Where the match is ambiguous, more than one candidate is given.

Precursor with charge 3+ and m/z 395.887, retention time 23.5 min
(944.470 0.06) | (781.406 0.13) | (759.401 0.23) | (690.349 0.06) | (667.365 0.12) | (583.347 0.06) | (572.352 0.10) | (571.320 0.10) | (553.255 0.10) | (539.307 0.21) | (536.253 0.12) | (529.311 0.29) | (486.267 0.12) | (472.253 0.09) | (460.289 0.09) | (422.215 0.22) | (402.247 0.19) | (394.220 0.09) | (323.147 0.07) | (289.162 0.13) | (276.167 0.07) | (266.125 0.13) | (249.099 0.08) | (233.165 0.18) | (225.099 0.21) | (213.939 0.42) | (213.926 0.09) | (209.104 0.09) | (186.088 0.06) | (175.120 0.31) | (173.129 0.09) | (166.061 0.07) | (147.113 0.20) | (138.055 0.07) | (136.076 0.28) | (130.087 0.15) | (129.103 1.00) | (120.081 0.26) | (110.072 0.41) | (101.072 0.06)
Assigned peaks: y1 +R at 175.12; y2 +N at 289.16; y3 +I at 402.25; y4 +H at 539.31; y5 +Q at 667.37; y6 +N at 781.41; y7 +Y at 944.47; immonium Q at 101.07; immonium H at 110.07; immonium Y at 136.08
Top hit: LKYNQHINR
Confidence: 0.99
Theoretical neutral mass: 1184.6414 Da; Matched intensity: 28%; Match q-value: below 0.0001; Taxon: Homo sapiens; Residues the ladder does not order: L1-K2

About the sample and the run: Sample details: material: SDS-PAGE gel band of immunoprecipitate; treatment: immunoprecipitation with monoclonal antibody; extract: antibody pull-down, in-gel digest. Digestion protease: trypsin. The data were collected using HCD fragmentation.